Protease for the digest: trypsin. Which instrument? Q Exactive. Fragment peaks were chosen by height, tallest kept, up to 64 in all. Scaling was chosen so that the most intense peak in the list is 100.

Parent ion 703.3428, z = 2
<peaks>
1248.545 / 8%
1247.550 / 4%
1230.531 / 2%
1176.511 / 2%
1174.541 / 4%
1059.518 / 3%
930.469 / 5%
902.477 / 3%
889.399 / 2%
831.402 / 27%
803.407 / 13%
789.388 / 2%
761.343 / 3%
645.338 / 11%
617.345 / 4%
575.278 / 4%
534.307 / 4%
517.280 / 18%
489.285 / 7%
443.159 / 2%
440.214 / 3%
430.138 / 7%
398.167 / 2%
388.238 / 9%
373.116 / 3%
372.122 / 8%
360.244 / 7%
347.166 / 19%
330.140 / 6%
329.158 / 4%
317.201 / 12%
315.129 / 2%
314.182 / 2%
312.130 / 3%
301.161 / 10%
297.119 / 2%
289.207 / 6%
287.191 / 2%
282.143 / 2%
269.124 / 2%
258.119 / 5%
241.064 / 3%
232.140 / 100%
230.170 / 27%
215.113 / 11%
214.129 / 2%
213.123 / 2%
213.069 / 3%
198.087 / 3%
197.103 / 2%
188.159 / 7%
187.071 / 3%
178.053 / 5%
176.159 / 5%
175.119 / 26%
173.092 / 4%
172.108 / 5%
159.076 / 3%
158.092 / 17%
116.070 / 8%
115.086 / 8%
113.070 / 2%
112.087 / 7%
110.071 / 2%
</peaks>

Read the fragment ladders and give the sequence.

Precursor m/z 703.3428, charge 2+, neutral mass 1404.671 Da.

Series: y; read from: C-terminus; start: water plus a proton (19.018):
y1 175.119: +156.101 = R
y2 232.140: +57.021 = G
y3 347.166: +115.026 = maybe D
y5 575.278: +228.112 = a gap, perhaps D + L/I, or E + V, or M + P
y(n) 761.343: +186.065 = a gap, perhaps W, or A + D, or E + G
y(n) 889.399: +128.056 = Q
End of the y ladder to MH+: 516.28 = a gap, perhaps T + W, after taking off the terminal +229.16

Starting from a proton (1.007), the b series reads from the N-terminus:
b1 317.201: +316.194 = S with the terminal +229.16
b2 388.238: +71.037 = A
b3 517.280: +129.042 = E
b4 645.338: +128.058 = Q
b(n) 831.402: +186.064 = a gap, perhaps W, or A + D, or E + G
b(n) 930.469: +99.067 = V
b(n) 1059.518: +129.049 = E
b(n) 1174.541: +115.023 = maybe D
Last b ion to MH+ minus water: 213.13 = a gap, perhaps G + R, or N + V

Combined: (+229.16)-SAEQ{186.064}VE{115.023}GR. These steps give only the mass of each gap.

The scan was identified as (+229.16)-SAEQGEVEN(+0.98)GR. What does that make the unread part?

Gap 186.064 -> GE (186.064)
Gap 115.023 -> N(+0.98) (115.027)
Peptide mass: 1404.668 Da (calculated).

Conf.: 0.99
Identified fragments: imm(R-NH3) at 112.087, y1-NH3 at 158.092, GE-CO internal at 159.076, y1 at 175.119, GE internal at 187.071, y2-H2O at 214.129, y2-NH3 at 215.113, cleaved tag at 230.170, y2 at 232.140, a1 at 289.207, EQG-H2O internal at 297.119, EQG internal at 315.129, b1 at 317.201, y3-H2O at 329.158, y3-NH3 at 330.140, y3 at 347.166, a2 at 360.244, b2 at 388.238, a3 at 489.285, b3 at 517.280, y5 at 575.278, a4 at 617.345, b4 at 645.338, y7 at 761.343, a6 at 803.407, b6 at 831.402, y8 at 889.399, a7 at 902.477, b7 at 930.469, b8 at 1059.518, b9 at 1174.541